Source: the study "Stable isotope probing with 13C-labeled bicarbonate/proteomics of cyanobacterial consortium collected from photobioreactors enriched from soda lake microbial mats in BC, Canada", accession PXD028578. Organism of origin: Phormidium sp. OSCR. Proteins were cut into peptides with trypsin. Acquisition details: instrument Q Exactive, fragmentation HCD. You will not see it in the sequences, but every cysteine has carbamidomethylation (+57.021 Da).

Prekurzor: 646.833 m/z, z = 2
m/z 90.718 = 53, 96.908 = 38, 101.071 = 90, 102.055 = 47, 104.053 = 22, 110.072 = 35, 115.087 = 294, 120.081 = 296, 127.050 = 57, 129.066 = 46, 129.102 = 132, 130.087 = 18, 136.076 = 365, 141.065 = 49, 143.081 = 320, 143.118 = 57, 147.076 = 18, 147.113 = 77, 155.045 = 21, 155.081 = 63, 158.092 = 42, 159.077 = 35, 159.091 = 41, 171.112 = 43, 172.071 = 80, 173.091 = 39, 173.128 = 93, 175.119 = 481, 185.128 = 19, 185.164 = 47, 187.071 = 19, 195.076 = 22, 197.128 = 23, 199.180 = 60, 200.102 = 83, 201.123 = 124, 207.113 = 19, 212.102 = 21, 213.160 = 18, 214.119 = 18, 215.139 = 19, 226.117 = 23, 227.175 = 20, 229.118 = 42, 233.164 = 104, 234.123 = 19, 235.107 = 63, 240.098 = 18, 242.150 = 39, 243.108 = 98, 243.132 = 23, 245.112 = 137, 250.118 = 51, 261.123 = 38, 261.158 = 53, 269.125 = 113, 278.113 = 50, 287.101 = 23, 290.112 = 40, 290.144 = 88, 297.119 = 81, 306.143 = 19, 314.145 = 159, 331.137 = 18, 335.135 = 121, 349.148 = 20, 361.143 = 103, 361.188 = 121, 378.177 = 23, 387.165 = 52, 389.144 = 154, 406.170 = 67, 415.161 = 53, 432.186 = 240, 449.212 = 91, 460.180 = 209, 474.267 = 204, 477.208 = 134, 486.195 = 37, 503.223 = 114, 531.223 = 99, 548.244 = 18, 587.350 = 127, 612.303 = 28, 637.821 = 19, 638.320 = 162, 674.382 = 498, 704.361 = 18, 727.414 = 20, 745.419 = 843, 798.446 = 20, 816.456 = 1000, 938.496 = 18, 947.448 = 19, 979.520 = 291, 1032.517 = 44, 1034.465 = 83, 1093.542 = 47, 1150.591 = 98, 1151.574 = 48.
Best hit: AAGNYAASLLADR - almost certain
PTMs: none | Calculated mass: 1291.6521 Da | Matched intensity: 69% | Backbone bonds with an ion: 10 of 12
Fragment ions:
| m/z | ion |
|---|---|
| 101.07 | internal-AG-CO |
| 115.09 | a2 |
| 129.07 | internal-AG |
| 136.08 | imm. Y |
| 141.07 | internal-AS-H2O |
| 143.08 | b2 |
| 158.09 | y1-NH3 |
| 159.08 | internal-AS |
| 172.07 | internal-GN |
| 173.13 | internal-SL-CO |
| 175.12 | y1 |
| 185.13 | internal-LA |
| 187.07 | internal-AD |
| 199.18 | internal-LL-CO |
| 200.10 | b3 |
| 201.12 | internal-SL |
| 207.11 | internal-YA-CO |
| 227.18 | internal-LL |
| 235.11 | internal-YA |
| 243.11 | internal-AGN |
| 250.12 | internal-NY-CO |
| 278.11 | internal-NY |
| 290.14 | y2 |
| 297.12 | b4-NH3 |
| 306.14 | internal-YAA |
| 314.15 | b4 |
| 335.14 | internal-GNY |
| 349.15 | internal-NYA |
| 406.17 | internal-AGNY |
| 449.21 | a5 |
| 460.18 | b5-NH3 |
| 474.27 | y4 |
| 477.21 | b5 |
| 531.22 | b6-NH3 |
| 548.24 | b6 |
| 587.35 | y5 |
| 637.82 | precursor-H2O 2+ |
| 638.32 | precursor-NH3 2+ |
| 674.38 | y6 |
| 727.41 | y7-H2O |
| 745.42 | y7 |
| 798.45 | y8-H2O |
| 816.46 | y8 |
| 979.52 | y9 |
| 1150.59 | y11 |